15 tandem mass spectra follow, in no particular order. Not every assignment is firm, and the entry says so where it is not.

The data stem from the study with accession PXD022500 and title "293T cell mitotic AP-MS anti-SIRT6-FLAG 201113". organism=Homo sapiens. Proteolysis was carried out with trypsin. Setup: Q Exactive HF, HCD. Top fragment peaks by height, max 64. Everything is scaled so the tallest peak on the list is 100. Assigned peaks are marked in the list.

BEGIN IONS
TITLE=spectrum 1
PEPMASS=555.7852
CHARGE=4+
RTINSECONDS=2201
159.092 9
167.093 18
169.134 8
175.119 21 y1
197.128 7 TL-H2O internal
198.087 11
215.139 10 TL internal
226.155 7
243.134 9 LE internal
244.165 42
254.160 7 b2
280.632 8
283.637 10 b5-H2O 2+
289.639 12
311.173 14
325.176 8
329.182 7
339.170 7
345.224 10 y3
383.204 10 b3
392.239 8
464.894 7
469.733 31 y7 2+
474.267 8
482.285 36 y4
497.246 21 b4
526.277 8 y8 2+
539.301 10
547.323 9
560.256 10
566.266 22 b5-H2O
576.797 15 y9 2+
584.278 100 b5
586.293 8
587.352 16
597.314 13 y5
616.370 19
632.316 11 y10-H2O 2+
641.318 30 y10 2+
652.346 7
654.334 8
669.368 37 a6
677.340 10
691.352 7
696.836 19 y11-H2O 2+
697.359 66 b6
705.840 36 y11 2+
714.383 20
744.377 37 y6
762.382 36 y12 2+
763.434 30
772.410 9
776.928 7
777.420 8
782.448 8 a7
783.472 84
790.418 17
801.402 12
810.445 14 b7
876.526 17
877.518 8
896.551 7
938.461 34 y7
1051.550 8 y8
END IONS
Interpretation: RPENSLLEETLH[+57.0215]FDHAVR [0.70]

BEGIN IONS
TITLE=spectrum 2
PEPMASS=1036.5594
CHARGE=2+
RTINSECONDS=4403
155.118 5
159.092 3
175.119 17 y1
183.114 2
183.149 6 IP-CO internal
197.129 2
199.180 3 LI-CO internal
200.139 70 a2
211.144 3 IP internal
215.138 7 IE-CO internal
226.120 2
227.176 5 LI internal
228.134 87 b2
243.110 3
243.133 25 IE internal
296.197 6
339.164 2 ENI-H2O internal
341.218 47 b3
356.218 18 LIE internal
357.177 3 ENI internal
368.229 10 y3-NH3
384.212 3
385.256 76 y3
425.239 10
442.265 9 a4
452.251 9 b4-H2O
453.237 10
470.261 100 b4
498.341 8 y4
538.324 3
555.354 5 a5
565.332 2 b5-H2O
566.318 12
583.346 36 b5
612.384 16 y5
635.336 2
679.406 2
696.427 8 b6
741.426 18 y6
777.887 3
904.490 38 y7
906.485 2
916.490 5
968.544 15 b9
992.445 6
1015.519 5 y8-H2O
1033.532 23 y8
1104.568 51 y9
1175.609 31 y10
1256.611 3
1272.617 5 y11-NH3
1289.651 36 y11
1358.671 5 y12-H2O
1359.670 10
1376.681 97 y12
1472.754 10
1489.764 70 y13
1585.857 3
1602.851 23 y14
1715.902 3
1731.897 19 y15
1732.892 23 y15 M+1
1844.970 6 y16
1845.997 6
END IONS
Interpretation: [+57.0215]-GLIEIISNAAEYENIPIR [0.55]

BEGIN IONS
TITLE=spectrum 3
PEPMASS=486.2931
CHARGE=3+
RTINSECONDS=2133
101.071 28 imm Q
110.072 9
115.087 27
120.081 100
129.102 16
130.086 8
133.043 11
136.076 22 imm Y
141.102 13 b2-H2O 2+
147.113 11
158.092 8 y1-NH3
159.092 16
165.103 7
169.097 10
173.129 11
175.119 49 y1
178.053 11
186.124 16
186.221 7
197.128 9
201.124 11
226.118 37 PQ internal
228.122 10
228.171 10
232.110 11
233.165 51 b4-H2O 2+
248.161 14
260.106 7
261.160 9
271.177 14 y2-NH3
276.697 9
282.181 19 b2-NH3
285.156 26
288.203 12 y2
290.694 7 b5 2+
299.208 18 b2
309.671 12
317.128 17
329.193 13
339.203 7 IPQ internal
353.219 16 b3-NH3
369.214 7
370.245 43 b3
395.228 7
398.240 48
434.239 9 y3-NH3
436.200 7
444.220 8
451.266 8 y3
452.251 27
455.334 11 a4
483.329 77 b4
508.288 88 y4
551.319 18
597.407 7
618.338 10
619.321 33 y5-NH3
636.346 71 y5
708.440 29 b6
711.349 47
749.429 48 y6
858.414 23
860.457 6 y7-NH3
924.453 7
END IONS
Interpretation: [+57.0215]-IKAIPQLQGYLR [0.65] or IK[+57.0215]AIPQLQGYLR [0.10]

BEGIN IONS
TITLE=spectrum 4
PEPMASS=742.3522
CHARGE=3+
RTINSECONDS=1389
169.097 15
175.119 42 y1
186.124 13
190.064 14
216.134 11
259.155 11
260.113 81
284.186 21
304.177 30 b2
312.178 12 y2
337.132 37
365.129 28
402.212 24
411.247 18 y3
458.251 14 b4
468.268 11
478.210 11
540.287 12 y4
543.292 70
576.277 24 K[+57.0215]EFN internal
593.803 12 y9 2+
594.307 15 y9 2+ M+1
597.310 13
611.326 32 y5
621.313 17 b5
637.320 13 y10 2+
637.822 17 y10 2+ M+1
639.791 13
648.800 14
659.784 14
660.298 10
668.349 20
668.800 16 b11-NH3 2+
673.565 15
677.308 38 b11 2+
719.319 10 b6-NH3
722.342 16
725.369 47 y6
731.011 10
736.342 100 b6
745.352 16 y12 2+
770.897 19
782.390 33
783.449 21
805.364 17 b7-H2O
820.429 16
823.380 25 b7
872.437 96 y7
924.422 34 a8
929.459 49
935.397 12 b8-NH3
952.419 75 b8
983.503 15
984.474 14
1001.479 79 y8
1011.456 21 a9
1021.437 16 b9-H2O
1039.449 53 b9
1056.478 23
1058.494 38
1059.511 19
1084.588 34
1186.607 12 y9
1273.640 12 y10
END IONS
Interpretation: RFPGYDSESK[+57.0215]EFNAEVHR [0.60] or RFPGYDSESKE[+57.0215]FNAEVHR [0.10] or RFPGYDSESKEFNAE[+57.0215]VHR [0.05]

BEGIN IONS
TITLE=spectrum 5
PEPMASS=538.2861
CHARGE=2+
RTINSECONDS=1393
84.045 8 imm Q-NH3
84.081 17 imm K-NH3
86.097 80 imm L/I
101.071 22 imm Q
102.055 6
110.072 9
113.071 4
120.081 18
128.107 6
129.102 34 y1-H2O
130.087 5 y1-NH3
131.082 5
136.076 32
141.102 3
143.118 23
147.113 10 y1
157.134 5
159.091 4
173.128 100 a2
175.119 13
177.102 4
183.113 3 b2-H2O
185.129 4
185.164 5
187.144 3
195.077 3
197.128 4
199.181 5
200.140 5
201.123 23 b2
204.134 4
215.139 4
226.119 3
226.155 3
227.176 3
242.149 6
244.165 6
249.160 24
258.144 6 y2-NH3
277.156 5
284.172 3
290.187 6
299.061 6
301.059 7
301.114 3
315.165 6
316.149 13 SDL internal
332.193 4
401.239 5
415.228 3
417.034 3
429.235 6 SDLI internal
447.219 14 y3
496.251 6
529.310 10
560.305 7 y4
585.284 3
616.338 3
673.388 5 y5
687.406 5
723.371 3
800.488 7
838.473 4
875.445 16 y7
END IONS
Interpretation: TVSDLID[+57.0215]QK [0.30]

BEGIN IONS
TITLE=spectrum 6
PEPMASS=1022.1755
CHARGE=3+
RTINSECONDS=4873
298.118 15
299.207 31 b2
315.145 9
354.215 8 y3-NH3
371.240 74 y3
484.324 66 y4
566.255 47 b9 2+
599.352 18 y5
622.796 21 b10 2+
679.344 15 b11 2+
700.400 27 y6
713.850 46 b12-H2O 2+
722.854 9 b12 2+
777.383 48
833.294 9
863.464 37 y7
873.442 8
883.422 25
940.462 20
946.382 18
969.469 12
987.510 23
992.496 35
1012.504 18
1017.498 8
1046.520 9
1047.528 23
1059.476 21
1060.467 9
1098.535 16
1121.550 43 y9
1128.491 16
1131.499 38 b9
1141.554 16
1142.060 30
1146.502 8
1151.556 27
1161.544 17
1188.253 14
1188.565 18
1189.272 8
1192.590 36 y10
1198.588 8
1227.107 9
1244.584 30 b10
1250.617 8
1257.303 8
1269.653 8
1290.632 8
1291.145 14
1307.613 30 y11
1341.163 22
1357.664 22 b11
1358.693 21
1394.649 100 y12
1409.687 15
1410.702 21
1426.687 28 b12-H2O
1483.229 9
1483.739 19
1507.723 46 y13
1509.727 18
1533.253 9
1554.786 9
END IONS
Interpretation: LK[+57.0215]PEC[+57.0215]STEELLSILSDAEEYTDLPVR [0.35] or [+57.0215]-LKPEC[+57.0215]STEELLSILSDAEEYTDLPVR [0.30]

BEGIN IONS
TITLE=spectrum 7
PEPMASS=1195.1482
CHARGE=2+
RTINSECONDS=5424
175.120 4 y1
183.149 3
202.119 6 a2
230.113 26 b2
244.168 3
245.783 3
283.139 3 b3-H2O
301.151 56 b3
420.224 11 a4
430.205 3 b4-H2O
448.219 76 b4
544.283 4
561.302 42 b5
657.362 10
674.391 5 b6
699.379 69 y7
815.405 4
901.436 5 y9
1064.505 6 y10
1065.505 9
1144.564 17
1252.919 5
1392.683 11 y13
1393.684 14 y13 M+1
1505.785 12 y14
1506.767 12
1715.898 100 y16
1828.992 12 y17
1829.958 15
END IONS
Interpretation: [+57.0215]-TAAFLLPILSQIYSDGPGEALR [0.70]

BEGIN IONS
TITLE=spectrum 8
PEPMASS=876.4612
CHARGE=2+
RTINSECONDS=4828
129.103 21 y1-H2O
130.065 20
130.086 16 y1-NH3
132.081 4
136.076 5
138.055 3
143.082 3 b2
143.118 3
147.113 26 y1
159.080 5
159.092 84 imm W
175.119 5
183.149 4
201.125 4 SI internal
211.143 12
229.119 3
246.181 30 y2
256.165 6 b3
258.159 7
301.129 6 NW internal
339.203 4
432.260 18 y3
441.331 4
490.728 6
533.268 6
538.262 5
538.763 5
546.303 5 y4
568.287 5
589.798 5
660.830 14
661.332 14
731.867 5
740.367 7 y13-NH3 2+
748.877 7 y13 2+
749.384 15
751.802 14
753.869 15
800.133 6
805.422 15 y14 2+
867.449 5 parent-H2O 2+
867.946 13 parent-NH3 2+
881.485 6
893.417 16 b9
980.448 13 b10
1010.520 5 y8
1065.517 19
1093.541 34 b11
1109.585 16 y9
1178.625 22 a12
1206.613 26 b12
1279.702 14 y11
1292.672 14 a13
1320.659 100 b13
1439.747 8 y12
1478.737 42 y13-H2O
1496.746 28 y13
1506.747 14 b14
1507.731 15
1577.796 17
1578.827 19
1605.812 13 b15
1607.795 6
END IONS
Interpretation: AAIGC[+57.0215]GIVESILNWVK, carrying a sodium ion in place of a proton (+21.982 Da) at an undetermined site [0.90]

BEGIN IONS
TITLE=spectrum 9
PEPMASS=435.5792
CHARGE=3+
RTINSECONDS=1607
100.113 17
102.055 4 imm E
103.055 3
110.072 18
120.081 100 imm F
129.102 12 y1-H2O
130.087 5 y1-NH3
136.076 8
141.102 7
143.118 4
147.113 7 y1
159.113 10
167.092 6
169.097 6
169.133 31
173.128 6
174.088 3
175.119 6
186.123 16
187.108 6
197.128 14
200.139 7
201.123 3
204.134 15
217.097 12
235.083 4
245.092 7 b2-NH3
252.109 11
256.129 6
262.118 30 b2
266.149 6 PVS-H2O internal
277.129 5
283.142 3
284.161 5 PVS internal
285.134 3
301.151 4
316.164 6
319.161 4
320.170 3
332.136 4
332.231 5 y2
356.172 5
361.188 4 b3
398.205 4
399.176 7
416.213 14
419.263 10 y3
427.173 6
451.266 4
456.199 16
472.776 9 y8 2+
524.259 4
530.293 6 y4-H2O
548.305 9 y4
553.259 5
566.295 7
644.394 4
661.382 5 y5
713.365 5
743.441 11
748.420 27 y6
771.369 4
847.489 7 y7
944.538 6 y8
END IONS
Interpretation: FNVPVSLESK[+57.0215]K [0.60] or FNVPVSLESKK[+57.0215] [0.10]

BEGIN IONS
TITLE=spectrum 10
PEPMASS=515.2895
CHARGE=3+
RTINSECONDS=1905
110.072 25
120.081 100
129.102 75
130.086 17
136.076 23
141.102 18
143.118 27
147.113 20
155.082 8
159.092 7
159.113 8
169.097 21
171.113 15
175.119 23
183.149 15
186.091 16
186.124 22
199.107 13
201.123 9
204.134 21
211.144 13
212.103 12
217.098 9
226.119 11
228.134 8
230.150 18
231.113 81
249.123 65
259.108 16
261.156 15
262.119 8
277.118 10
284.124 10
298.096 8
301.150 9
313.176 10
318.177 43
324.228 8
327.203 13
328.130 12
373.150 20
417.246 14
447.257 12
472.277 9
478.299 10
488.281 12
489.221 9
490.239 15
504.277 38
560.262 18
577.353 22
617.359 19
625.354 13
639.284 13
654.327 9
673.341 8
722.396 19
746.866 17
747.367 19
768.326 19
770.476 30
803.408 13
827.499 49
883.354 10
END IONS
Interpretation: unassigned

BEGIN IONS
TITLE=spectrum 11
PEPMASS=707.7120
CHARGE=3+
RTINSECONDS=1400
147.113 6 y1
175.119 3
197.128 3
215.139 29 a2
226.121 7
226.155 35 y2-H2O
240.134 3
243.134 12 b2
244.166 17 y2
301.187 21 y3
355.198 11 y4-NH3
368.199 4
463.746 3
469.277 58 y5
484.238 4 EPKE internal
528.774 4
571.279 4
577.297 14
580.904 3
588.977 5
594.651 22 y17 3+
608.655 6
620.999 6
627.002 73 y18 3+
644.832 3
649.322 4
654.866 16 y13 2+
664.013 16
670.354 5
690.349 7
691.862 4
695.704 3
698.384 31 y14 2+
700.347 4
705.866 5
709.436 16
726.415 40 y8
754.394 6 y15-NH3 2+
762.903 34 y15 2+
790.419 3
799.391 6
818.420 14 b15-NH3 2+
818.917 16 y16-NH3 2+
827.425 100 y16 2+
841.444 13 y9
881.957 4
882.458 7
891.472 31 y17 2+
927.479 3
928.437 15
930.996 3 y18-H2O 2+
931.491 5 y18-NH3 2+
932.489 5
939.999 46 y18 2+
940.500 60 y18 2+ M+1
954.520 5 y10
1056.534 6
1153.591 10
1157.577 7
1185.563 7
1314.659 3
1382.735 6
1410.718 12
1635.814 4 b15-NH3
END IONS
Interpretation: LEPKEESPTRIN[+0.9840]GSIPAGPK [0.99]
Intensity explained: 76%; Backbone bonds with an ion: 13 of 19

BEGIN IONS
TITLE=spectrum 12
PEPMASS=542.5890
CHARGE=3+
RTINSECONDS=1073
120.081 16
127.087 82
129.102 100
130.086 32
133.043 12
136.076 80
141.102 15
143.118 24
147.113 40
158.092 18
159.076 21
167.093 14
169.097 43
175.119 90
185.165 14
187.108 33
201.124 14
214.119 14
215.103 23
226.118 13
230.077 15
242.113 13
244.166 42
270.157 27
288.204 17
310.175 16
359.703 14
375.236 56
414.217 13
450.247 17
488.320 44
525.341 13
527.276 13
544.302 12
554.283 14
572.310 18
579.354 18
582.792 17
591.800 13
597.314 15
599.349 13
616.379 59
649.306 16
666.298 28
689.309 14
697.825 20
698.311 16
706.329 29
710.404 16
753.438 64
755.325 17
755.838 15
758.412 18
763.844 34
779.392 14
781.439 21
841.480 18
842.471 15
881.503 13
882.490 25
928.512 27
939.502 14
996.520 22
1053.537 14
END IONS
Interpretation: unidentified

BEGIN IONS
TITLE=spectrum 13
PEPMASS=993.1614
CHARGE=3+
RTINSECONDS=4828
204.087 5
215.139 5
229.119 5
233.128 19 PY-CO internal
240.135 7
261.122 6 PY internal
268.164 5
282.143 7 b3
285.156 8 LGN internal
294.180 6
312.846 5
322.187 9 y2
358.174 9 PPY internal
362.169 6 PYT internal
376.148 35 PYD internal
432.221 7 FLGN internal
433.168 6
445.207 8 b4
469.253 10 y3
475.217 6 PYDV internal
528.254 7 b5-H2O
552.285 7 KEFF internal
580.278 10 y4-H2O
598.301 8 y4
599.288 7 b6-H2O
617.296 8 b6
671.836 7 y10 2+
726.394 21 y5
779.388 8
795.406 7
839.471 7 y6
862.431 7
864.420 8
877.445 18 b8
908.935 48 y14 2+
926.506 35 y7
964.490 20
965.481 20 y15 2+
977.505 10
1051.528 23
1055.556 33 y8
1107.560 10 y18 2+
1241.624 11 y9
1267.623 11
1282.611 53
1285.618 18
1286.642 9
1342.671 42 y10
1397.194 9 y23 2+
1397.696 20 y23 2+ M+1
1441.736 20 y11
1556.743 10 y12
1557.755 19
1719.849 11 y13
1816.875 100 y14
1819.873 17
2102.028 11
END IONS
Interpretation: SPPYTAFLGNLPYDVTE[+57.0215]ESIKEFFR [0.75]

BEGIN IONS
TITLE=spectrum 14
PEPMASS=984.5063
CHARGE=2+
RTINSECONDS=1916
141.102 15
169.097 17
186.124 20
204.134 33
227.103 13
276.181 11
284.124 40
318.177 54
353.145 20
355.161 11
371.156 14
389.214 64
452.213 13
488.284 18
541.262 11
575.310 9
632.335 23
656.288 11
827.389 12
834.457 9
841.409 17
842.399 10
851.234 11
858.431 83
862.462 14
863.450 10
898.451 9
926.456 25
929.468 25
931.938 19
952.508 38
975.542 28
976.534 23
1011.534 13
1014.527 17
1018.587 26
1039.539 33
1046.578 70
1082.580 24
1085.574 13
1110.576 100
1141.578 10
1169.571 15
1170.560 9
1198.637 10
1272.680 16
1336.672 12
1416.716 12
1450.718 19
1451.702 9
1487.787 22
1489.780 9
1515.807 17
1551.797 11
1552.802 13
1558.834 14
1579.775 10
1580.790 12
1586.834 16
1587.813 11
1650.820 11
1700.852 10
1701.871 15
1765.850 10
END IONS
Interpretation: no peptide assigned

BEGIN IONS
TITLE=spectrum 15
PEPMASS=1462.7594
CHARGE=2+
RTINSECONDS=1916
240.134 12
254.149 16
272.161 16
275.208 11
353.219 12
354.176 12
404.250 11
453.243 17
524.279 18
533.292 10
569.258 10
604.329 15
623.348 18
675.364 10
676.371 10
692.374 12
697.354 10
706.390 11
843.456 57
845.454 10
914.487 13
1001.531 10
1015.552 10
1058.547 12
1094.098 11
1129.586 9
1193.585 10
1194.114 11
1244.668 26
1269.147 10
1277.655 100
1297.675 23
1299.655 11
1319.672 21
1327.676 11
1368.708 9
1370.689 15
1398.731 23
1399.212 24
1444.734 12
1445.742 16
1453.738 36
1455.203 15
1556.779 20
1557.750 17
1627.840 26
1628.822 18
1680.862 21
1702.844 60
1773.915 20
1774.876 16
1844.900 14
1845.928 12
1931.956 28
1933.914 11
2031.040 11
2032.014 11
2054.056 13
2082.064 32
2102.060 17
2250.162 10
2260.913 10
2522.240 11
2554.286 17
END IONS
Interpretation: unidentified